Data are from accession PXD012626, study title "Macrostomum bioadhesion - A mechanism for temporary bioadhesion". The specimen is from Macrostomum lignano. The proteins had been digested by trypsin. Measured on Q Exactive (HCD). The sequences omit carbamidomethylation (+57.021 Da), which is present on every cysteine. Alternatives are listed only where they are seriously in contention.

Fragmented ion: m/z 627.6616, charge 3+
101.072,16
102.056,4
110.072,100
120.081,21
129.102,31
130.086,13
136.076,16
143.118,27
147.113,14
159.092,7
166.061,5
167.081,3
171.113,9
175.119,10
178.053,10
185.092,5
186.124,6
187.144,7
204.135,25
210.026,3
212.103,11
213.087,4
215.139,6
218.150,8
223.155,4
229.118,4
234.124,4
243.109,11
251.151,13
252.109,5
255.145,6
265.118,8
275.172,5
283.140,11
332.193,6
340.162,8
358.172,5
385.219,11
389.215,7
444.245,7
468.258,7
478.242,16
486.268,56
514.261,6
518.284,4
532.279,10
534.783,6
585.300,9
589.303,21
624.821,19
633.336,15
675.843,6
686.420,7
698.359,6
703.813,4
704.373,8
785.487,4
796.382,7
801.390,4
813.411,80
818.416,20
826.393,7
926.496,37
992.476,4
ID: RLDEALDLHNAFPGGAGK - firm, 99%
Mods: none; Formula: C82H129N25O26; Monoisotopic mass: 1879.9541 Da; Mass error: +4.7 ppm; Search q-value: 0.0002; Neutral mass: 1879.963 Da
Annotation:
147.113 y1+
204.135 y2+
275.172 y3+
332.193 y4+
389.215 y5+
486.268 y6+
633.336 y7+
704.373 y8+
818.416 y9+
478.242 y10++
534.783 y11++
385.219 b3+
514.261 b4+
585.300 b5+
813.411 b7+
926.496 b8+
532.279 b9++
589.303 b10++
624.821 b11++
698.359 b12++
129.102 y1-H2O+
130.086 y1-NH3+
186.124 y2-H2O+
801.390 y9-NH3+
675.843 y14-NH3++
796.382 b7-NH3+
212.103 internal PGG
223.155 internal LH-CO
229.118 internal LD
243.109 internal GGAG
251.151 internal LH
252.109 internal HN
283.140 internal PGGA
340.162 internal PGGAG
102.056 imm(E)
110.072 imm(H)
120.081 imm(F)